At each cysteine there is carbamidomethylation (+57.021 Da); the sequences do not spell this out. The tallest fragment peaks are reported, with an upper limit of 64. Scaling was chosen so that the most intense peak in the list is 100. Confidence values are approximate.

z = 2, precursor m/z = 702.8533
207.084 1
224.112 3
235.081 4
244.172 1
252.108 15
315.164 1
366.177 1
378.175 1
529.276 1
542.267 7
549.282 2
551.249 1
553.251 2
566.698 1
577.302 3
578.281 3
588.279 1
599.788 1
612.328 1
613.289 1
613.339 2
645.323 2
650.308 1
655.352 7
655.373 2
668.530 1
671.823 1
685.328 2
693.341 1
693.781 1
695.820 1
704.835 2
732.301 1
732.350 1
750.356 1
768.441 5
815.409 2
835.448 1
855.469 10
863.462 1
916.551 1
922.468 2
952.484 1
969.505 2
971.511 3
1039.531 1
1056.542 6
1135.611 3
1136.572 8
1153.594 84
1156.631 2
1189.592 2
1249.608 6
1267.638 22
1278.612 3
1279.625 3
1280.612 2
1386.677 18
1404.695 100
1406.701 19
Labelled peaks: precursor (1404.695); y10 (1153.594); y11 (1267.638); b2 (252.108); y7 (855.469); y10-17 (1136.572); y5 (655.352); y4 (542.267); y9 (1056.542); y6 (768.441); b2-17 (235.081); y10(2+) (577.302); a2 (224.112); b10-18(2+) (578.281); y8 (969.505); internal PSNSIL (612.328); y3-17 (378.175); internal NSI (315.164); b7 (750.356); y8-17 (952.484)
ID: HNPSNSILFYGR
How sure: 50%
Other contenders: HNPSNSIIFYGR (confidence 50%)

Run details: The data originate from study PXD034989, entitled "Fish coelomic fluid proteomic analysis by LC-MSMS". Digestion enzyme: trypsin. The peptides were measured on timsTOF Pro.